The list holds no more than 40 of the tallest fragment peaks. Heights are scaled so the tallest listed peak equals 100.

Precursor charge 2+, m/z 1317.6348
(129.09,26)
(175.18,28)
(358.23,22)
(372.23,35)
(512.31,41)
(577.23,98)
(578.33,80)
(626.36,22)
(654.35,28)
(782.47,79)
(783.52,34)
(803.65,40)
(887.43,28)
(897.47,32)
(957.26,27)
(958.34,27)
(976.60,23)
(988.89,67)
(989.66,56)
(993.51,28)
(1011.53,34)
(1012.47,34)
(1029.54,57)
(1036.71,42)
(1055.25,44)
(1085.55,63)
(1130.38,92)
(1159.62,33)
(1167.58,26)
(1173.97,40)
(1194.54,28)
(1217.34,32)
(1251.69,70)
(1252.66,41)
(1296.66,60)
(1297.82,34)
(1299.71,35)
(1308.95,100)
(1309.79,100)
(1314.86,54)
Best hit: NSSSPVSLDAAPPDSVNVYRDQSTK - highly likely, 90%
PTMs: none
Monoisotopic mass: 2633.2569 Da
Mass error: -0.7 ppm
Bonds covered: 10 of 24
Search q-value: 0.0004
Order not shown by the fragments: N1-S2, P5-S7, L8-D9, P12-D14, S15-V18, Y19-S23, T24-K25
Peak assignments: y1-H2O = 129.09, b4-H2O = 358.23, y14++ = 803.65, b9 = 887.43, y7 = 897.47, b10 = 958.34, y18++ = 988.89, b11-H2O = 1011.53, b11-NH3 = 1012.47, b11 = 1029.54, y21++ = 1130.38, y22++ = 1173.97, b23++ = 1194.54, y23++ = 1217.34, y11 = 1296.66, y11 isotope = 1297.82, precursor-H2O++ = 1308.95

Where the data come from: Source species: Mus musculus. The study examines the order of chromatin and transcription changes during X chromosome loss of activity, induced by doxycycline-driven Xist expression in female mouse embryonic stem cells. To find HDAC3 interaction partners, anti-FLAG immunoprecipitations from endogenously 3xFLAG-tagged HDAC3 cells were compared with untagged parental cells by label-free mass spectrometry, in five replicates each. Recorded for this sample: strain: TX1072 female embryonic stem cell line or derived clone; material: embryonic stem cell nuclear extract; extract: anti-FLAG immunoprecipitation, on-bead digest. The proteins were cleaved with trypsin. Fragment spectra were generated by HCD and measured on Orbitrap Fusion. Fragments were measured at unit resolution, so match them within 0.5 m/z.